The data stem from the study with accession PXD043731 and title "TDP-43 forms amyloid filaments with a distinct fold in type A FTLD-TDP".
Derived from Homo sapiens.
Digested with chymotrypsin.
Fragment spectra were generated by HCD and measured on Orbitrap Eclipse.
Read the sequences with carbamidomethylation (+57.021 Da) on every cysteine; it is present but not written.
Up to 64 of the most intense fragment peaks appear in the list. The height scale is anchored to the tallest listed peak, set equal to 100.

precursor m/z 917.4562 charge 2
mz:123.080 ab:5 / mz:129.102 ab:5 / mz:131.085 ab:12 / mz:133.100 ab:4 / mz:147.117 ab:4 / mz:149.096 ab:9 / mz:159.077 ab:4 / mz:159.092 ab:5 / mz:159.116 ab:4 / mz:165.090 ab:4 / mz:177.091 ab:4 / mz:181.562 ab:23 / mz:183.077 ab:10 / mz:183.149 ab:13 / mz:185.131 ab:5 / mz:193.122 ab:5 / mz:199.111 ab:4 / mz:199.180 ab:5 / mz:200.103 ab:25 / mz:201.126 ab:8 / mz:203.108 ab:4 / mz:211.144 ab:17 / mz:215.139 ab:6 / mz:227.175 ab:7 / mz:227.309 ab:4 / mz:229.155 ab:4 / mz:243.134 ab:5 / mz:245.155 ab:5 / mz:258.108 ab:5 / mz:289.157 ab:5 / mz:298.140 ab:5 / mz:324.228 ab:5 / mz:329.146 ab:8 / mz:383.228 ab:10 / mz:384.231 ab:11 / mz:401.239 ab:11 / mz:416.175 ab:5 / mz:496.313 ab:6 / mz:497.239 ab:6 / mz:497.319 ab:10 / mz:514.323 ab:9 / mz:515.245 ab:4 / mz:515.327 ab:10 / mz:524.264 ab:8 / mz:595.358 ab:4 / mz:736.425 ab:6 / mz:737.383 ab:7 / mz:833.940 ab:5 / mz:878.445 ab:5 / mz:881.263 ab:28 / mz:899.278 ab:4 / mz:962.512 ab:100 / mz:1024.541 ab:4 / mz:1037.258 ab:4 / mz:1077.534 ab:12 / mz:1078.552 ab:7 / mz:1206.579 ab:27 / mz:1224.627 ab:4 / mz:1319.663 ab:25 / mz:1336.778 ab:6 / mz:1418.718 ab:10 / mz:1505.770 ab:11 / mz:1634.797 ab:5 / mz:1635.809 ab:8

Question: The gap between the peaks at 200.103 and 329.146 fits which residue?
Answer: It works out to 129.043, which fits glutamate (E) (residue mass 129.043).

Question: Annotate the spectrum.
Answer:
524.264 → y4
962.512 → y8
1077.534 → y9
1206.579 → y10
1319.663 → y11
1505.770 → y13
1634.797 → y14
200.103 → b2
329.146 → b3
416.175 → b4
515.245 → b5
183.077 → b2-NH3
497.239 → b5-H2O
215.139 → int(IE-CO)
243.134 → int(IE)
258.108 → int(QE)
595.358 → int(PELVR)
1635.809 → y14 isotope

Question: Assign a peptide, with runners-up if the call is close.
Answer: AQESVIEDPELVRAMF [0.99]